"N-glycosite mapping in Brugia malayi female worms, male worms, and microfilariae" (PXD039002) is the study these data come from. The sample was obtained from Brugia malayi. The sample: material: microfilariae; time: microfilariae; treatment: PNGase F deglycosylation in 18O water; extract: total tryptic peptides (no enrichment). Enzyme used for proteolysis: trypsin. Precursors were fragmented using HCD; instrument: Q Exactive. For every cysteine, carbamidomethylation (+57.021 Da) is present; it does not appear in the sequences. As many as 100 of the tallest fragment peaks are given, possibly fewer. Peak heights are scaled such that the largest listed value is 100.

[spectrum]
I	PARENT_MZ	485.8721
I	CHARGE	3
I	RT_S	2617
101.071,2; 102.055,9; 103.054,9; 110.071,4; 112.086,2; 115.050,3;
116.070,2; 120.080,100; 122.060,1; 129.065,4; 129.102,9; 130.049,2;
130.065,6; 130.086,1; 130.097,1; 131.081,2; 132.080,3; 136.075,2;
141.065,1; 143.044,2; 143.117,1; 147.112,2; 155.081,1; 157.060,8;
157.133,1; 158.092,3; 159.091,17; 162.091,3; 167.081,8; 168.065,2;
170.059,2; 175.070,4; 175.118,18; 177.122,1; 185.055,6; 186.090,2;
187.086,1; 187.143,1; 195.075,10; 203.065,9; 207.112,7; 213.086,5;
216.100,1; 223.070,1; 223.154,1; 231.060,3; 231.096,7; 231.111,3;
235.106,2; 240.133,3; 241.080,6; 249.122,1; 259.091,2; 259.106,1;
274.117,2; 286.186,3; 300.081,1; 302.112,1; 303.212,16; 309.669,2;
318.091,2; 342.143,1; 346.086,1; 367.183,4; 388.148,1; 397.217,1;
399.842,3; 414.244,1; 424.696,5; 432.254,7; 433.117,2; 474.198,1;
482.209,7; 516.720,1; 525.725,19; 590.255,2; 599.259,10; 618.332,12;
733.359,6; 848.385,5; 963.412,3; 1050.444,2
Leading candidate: EEFSDDDWEKR
Confidence: 99%
Modifications: none
Formula: C62H86N16O25
Theoretical neutral mass: 1454.5950 Da
Precursor mass error: -0.4 ppm
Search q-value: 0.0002
Protein match: Calreticulin (bma-crt-1, A0A0J9XSV8)
Residues: 40-50
Protein's organism: Brugia malayi
Precursor neutral mass: 1454.594 Da
Residues whose order the peaks leave open: none
Identified fragments: 175.118 y1, 303.212 y2, 432.254 y3, 618.332 y4, 309.669 y4 2+, 733.359 y5, 367.183 y5 2+, 848.385 y6, 424.696 y6 2+, 963.412 y7, 482.209 y7 2+, 1050.444 y8, 525.725 y8 2+, 599.259 y9 2+, 399.842 y9 3+, 259.091 b2, 158.092 y1-NH3, 286.186 y2-NH3, 414.244 y3-H2O, 516.720 y8-H2O 2+, 590.255 y9-H2O 2+, 241.080 b2-H2O, 388.148 b3-H2O, 102.055 a1, 231.096 a2, 175.070 internal SD-CO, 185.055 internal SD-H2O, 203.065 internal SD, 207.112 internal FS-CO, 231.060 internal DD, 235.106 internal FS, 274.117 internal DW-CO, 300.081 internal SDD-H2O, 302.112 internal DW, 318.091 internal SDD, 346.086 internal DDD, 433.117 internal SDDD, 112.086 Imm-R-NH3, 120.080 Imm-F, 159.091 Imm-W